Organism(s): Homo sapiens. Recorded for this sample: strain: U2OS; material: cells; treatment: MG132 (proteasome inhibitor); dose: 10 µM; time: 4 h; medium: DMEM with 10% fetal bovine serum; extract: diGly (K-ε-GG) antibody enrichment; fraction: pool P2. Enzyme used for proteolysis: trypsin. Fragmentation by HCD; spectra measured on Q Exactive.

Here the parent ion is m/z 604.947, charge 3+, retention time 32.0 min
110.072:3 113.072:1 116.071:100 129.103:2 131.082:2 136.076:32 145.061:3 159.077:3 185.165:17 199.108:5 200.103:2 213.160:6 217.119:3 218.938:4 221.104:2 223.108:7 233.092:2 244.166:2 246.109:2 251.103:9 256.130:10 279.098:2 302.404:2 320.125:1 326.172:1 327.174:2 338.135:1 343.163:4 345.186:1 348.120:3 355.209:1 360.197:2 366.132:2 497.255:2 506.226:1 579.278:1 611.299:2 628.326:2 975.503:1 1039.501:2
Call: LVM[Oxidation]HNK[GG]ADYSYSGTP (confidence 0.99)
Mods: oxidation on M3 and a diglycine remnant of ubiquitin on K6; Molecular formula: C78H117N21O27S; Calculated mass: 1811.8148 Da; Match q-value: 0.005; Source protein: Protein unc-119 homolog A (UNC119, Q13432); Residues: 226-240; Species: Homo sapiens; Measured neutral mass: 1811.819 Da
Annotation:
110.072	immonium H
116.071	y1
131.082	internal GT-CO
136.076	immonium Y
145.061	internal SG
159.077	internal GT
185.165	a2
199.108	y2-H2O
213.160	b2
217.119	y2
223.108	internal YS-CO
233.092	internal YS-H2O
246.109	internal SGT
251.103	internal YS
256.130	y3-H2O
279.098	internal DY
320.125	internal SYS-H2O
338.135	internal SYS
343.163	y4-H2O
348.120	internal DYS-H2O
360.197	b3
366.132	internal DYS
497.255	b4
506.226	y5-H2O
611.299	b5
975.503	b8-CH4SO
1039.501	b8